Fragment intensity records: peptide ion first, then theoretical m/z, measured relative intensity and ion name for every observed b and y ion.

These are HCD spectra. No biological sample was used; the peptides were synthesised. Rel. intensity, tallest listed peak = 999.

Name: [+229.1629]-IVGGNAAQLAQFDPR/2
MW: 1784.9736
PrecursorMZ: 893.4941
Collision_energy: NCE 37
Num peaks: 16
175.12 140 y1
272.17 999 y2
343.25 140 b1
442.32 60 b2
499.34 20 b3
556.37 20 b4
670.41 60 b5
741.45 60 b6
812.48 60 b7
940.54 90 b8
1053.63 40 b9
1124.66 30 b10
1252.72 10 b11
1344.67 20 y13
1443.73 20 y14
1514.82 50 b13

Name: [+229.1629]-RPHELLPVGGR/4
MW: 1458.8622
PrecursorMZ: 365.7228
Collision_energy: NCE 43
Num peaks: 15
175.12 210 y1
232.14 30 y2
243.15 20 y5^2+
289.16 480 y3
310.70 290 b3^2+
375.22 999 b4^2+
386.27 40 b1
388.23 200 y4
431.76 350 b5^2+
483.32 20 b2
485.28 100 y5
488.30 60 b6^2+
620.38 20 b3
749.43 60 b4
862.51 20 b5

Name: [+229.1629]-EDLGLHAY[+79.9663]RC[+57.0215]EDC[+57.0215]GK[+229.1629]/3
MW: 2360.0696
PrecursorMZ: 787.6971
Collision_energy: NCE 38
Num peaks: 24
359.21 260 b1
376.28 270 y1
433.30 180 y2
447.75 240 b6^2+
474.24 999 b2
483.27 90 b7^2+
587.32 190 b3
593.33 939 y3
604.78 90 b8^2+
644.35 280 b4
682.83 90 b9^2+
698.78 60 y8^2+
708.35 280 y4
734.30 90 y9^2+
762.85 90 b10^2+
802.83 170 y10^2+
827.37 140 b11^2+
837.40 100 y5
884.88 470 b12^2+
887.88 140 y12^2+
894.49 190 b6
944.43 440 y13^2+
997.43 160 y6
1001.94 110 y14^2+

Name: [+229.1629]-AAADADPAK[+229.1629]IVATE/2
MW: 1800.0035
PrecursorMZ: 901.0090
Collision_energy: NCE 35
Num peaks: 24
148.06 10 y1
249.11 30 y2
301.21 270 b1
372.24 240 b2
443.28 130 b3
529.33 40 y8^2+
558.31 519 b4
629.35 90 b5
635.36 689 b9^2+
691.91 569 b10^2+
741.44 549 b11^2+
744.37 999 b6
776.96 300 b12^2+
827.48 100 b13^2+
841.43 10 b7
889.56 40 y6
912.46 40 b8
960.59 10 y7
1057.65 370 y8
1172.67 20 y9
1243.71 50 y10
1358.74 10 y11
1429.77 10 y12
1500.81 10 y13

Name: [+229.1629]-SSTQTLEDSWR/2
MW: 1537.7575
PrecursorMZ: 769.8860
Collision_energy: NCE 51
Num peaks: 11
175.12 999 y1
317.20 400 b1
361.20 120 y2
404.23 380 b2
448.23 460 y3
505.28 350 b3
563.26 80 y4
633.34 410 b4
734.39 150 b5
805.38 20 y6
847.47 20 b6

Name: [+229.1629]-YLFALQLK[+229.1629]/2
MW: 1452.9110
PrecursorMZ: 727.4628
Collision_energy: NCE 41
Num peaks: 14
376.28 519 y1
393.23 999 b1
489.36 400 y2
506.32 689 b2
617.42 280 y3
653.39 619 b3
724.42 669 b4
730.50 230 y4
801.54 190 y5
837.51 300 b5
948.61 170 y6
965.57 190 b6
1061.69 90 y7
1078.65 40 b7

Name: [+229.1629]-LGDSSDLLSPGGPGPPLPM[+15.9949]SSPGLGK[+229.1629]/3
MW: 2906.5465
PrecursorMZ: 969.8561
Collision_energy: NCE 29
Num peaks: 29
343.25 51 b1
350.73 26 y5^2+
376.28 128 y1
433.30 179 y2
515.30 128 b3
546.38 26 y3
559.81 205 y9^2+
603.40 51 y4
689.37 26 b5
700.46 538 y5
713.40 461 y12^2+
787.49 128 y6
790.44 205 y14^2+
804.39 333 b6
818.95 77 y15^2+
874.52 154 y7
895.99 282 y17^2+
917.48 307 b7
939.50 51 y18^2+
1030.56 461 b8
1117.59 692 b9
1118.61 999 y9
1231.69 26 y10
1271.67 102 b11
1328.69 359 b12
1425.80 77 y12
1482.76 179 b14
1789.95 51 b17
1790.97 77 y17

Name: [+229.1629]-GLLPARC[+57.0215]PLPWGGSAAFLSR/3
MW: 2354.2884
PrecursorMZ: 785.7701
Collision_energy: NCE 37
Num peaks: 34
175.12 669 y1
262.15 100 y2
287.19 240 b1
375.24 50 y3
400.28 559 b2
419.28 470 b6^2+
499.29 220 b7^2+
513.36 999 b3
522.30 50 y4
547.82 150 b8^2+
574.80 110 y11^2+
593.34 70 y5
604.36 500 b9^2+
652.89 100 b10^2+
664.38 70 y6
681.45 180 b5
745.93 110 b11^2+
751.41 70 y7
802.95 50 b13^2+
808.43 120 y8
846.47 110 b14^2+
865.45 440 y9
881.98 130 b15^2+
917.50 250 b16^2+
921.98 140 y17^2+
978.52 70 y18^2+
991.04 90 b17^2+
1051.53 160 y10
1091.10 60 b19^2+
1148.58 659 y11
1207.72 60 b9
1261.67 30 y12
1358.72 140 y13
1518.75 30 y14

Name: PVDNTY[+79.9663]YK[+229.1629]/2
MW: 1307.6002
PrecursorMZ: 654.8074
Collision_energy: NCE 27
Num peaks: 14
197.13 300 b2
312.16 360 b3
376.28 999 y1
426.20 170 b4
442.21 60 y4^2+
499.23 60 y5^2+
527.25 70 b5
539.34 400 y2
556.75 100 y6^2+
770.28 50 b6
782.37 280 y3
883.42 300 y4
997.46 190 y5
1112.49 370 y6

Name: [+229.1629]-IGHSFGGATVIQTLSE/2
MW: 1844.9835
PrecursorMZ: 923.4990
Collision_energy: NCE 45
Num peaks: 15
148.06 200 y1
235.09 325 y2
343.25 350 b1
400.28 524 b2
478.76 999 b8^2+
529.29 275 b9^2+
537.33 924 b3
578.82 25 b10^2+
624.37 724 b4
771.44 200 b5
828.46 150 b6
885.48 275 b7
956.52 275 b8
1057.56 150 b9
1156.63 75 b10

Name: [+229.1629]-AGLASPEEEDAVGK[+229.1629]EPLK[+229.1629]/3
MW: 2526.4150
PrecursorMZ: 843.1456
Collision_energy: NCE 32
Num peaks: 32
301.21 280 b1
358.23 200 b2
376.28 410 y1
471.31 390 b3
489.36 40 y2
536.86 120 y5^2+
542.35 480 b4
565.37 430 y6^2+
586.41 869 y3
614.91 170 y7^2+
629.38 629 b5
650.42 999 y8^2+
707.94 130 y9^2+
715.46 220 y4
772.46 100 y10^2+
836.98 70 y11^2+
855.48 100 b7
901.50 20 y12^2+
906.99 160 b14^2+
950.03 230 y13^2+
971.51 270 b15^2+
984.52 90 b8
993.54 120 y14^2+
1029.06 100 y15^2+
1072.71 30 y5
1076.58 40 b17^2+
1113.56 40 b9
1114.11 70 y17^2+
1129.73 160 y6
1228.59 220 b10
1398.69 50 b12
1455.72 20 b13

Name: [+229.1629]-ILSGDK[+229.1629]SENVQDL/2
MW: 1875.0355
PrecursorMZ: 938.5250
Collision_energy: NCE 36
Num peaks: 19
132.10 30 y1
343.25 609 b1
375.19 30 y3
456.34 280 b2
536.84 100 b6^2+
543.37 130 b3
580.36 90 b7^2+
600.39 30 b4
644.88 310 b8^2+
701.90 999 b9^2+
715.42 450 b5
751.43 350 b10^2+
815.46 340 b11^2+
872.98 749 b12^2+
1072.68 30 b6
1161.63 150 y8
1333.68 40 y10
1420.71 70 y11
1533.80 90 y12

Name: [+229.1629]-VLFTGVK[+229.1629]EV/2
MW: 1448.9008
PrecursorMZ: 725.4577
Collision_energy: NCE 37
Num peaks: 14
329.24 999 b1
442.32 599 b2
589.39 310 b3
602.40 240 b7^2+
604.39 330 y3
666.92 330 b8^2+
690.44 180 b4
703.46 160 y4
747.46 190 b5
760.48 310 y5
846.53 160 b6
861.52 300 y6
1008.59 300 y7
1121.68 390 y8

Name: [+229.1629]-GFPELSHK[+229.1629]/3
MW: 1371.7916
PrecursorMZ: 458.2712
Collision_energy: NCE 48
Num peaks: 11
257.17 160 y2^2+
287.19 430 b1
300.69 30 y3^2+
376.28 599 y1
434.26 999 b2
513.33 110 y2
531.31 40 b3
600.37 70 y3
660.36 240 b4
713.45 10 y4
773.44 10 b5